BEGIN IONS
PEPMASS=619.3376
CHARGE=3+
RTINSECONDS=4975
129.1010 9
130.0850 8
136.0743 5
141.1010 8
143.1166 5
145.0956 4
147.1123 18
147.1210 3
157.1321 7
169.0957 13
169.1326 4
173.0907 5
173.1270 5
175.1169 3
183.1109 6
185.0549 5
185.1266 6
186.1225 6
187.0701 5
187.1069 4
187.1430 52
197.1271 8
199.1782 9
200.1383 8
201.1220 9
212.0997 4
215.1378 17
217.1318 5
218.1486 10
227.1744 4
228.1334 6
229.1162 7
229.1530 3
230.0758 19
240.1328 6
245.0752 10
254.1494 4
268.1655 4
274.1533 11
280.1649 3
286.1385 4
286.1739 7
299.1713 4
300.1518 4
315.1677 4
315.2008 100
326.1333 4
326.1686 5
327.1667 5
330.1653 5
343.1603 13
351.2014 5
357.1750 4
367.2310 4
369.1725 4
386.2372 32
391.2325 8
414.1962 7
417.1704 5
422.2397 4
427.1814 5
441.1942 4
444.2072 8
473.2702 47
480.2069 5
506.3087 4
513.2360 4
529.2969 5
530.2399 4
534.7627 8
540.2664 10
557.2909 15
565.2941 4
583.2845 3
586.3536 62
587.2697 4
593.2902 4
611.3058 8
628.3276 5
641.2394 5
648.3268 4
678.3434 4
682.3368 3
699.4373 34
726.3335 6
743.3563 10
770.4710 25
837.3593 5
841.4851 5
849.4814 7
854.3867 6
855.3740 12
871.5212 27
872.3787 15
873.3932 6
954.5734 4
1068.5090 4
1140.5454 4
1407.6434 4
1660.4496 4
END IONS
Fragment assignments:
ion	m/z
y1	147.1123
y2	218.1486
y3	315.2008
y4	386.2372
y5	473.2702
y6	586.3536
y7	699.4373
y8	770.4710
y9	871.5212
b2	215.1378
b3	330.1653
b4	444.2072
b5	557.2909
b6	628.3276
b7	743.3563
y1-H2O	129.1010
y1-NH3	130.0850
y2-H2O	200.1383
y2-NH3	201.1220
y5-H2O(2+)	228.1334
b2-H2O	197.1271
b4-NH3	427.1814
b5-NH3	540.2664
b6-NH3	611.3058
b7-NH3	726.3335
b8-H2O	854.3867
b8-NH3	855.3740
b10-H2O	1068.5090
b11-NH3	1140.5454
a2	187.1430
a5	529.2969
int AP-CO	141.1010
int TA-CO	145.0956
int LA-CO	157.1321
int AP	169.0957
int TA	173.0907
int LA	185.1266
int AD	187.0701
int IL-CO	199.1782
int IL	227.1744
int LD	229.1162
int DN	230.0758
int APA	240.1328
int DE	245.0752
int LTA-H2O	268.1655
int LTA	286.1739
int NLA	299.1713
int LAD	300.1518
int SAPA	327.1667
int LDN	343.1603
int DNLA	414.1962
Interpretation: TLDNLADELTAILSAPAK - 99%
PTMs: none | Formula: C81H138N20O29 | Precursor error: -1.6 ppm | Intensity explained: 75% | Protein match: Guanylate-binding protein 6 (GBP6, Q6ZN66) | Observed mass: 1854.991 Da | Order taken from the database: T1-L2, E8-L9

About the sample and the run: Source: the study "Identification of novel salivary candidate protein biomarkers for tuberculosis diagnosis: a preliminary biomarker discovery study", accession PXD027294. Source organism: Homo sapiens. The proteins had been digested by trypsin. The instrument was Q Exactive, and the fragmentation method was HCD.